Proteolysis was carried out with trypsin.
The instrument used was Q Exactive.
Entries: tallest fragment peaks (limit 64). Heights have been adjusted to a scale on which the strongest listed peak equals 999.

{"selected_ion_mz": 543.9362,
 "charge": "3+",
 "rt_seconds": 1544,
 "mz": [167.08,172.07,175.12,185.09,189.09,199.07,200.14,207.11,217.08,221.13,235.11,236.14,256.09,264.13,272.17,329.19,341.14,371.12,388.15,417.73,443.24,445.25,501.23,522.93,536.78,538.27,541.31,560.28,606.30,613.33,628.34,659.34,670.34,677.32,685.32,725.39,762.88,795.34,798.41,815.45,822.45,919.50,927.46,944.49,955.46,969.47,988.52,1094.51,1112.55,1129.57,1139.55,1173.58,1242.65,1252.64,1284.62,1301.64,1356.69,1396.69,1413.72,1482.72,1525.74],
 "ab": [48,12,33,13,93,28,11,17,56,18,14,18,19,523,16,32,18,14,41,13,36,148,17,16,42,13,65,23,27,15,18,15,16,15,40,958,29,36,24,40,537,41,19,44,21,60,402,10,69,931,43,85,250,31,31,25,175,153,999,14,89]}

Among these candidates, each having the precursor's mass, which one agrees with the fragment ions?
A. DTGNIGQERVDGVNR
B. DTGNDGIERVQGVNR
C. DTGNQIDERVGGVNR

Selected: A, DTGNIGQERVDGVNR.

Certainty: very strong, 99%
Fragment ions: int. GN = 172.07, y(1) = 175.12, a(2) = 189.09, b(2)-H2O = 199.07, b(2) = 217.08, b(3)-H2O = 256.09, b(4)-NH3 = 371.12, b(4) = 388.15, y(4) = 445.25, b(5) = 501.23, y(9)++ = 536.78, y(5) = 560.28, y(6) = 659.34, y(12)-NH3++ = 670.34, y(7) = 815.45, y(8)-NH3 = 927.46, y(8) = 944.49, y(10)-NH3 = 1112.55, y(10) = 1129.57, y(11) = 1242.65, y(12) = 1356.69, y(13)-NH3 = 1396.69, y(13) = 1413.72